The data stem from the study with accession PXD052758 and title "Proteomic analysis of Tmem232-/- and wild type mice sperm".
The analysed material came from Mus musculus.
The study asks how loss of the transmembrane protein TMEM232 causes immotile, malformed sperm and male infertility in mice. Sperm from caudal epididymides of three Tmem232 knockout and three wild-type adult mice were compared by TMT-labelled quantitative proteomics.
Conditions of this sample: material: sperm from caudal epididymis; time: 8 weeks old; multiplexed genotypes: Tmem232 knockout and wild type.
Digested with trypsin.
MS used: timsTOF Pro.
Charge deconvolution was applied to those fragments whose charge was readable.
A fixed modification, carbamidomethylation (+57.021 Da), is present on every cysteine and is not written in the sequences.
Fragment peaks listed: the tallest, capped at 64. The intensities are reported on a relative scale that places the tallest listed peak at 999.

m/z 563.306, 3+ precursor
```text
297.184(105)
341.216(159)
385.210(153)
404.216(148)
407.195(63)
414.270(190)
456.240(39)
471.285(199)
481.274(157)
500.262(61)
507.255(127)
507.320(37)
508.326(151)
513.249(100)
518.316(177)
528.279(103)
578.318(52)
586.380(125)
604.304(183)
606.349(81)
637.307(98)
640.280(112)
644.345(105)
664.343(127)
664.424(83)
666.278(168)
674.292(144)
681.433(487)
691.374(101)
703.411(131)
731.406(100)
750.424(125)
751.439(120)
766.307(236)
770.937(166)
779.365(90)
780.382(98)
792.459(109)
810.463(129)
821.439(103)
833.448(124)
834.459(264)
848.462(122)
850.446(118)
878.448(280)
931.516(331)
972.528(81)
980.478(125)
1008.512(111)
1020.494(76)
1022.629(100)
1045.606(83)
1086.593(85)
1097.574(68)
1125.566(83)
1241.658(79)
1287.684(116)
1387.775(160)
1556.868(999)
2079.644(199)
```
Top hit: MGLVDQLVEPLGPGIK plus a sodium ion in place of a proton (+21.982 Da), site not determined, good
Protein's organism: Mus musculus | Neutral mass: 1686.896 Da
Peak annotations:
341.216 → y7++
414.270 → y4
471.285 → y5
644.345 → y12++
666.278 → b6
681.433 → y7
750.424 → y14++
779.365 → b7
792.459 → y8-H2O
810.463 → y8
850.446 → a8
878.448 → b8
1022.629 → y10
1287.684 → y12
1556.868 → y15